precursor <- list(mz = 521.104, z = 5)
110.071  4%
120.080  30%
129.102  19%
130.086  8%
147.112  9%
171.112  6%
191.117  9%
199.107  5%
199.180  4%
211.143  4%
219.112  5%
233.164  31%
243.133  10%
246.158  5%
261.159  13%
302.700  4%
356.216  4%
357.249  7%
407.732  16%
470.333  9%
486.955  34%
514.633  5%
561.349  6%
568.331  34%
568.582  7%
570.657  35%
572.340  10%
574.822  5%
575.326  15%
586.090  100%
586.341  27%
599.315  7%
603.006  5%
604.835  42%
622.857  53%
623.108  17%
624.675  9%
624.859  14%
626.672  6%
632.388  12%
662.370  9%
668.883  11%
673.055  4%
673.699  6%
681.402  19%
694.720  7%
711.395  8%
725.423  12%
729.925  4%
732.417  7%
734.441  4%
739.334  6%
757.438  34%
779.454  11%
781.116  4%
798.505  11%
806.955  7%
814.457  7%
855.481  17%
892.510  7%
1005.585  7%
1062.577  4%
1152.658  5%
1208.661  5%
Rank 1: LFAPRPPLPYLKPTGRDPDLPLK
Confidence in the match: 0.99
Chemical formula: C124H197N31O30 | Calculated mass: 2600.4843 Da | Matched intensity: 43% | Residues whose order the peaks leave open: L1-F2, P4-P7, P13-P18, P21-L22
Peak assignments: F immonium = 120.080, y1-H2O = 129.102, y1-NH3 = 130.086, y1 = 147.112, internal PT-CO = 171.112, internal FA-CO = 191.117, internal PT = 199.107, internal PL = 211.143, internal FA = 219.112, a2 = 233.164, b2 = 261.159, y3 = 357.249, y4 = 470.333, internal PRPPL = 561.349, y15+++ = 570.657, y11++ = 604.835, b11-NH3++ = 624.859, y12++ = 668.883, b18+++ = 673.055, b19+++ = 711.395, y13++ = 725.423, y20+++ = 757.438, b7 = 779.454, y21+++ = 781.116, y14++ = 806.955, y15++ = 855.481, b10 = 1152.658, y11 = 1208.661

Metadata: The study covers Yarrowia lipolytica and Rhodotorula toruloides. Enzymatic digestion was performed using trypsin. Ions fragmented via HCD.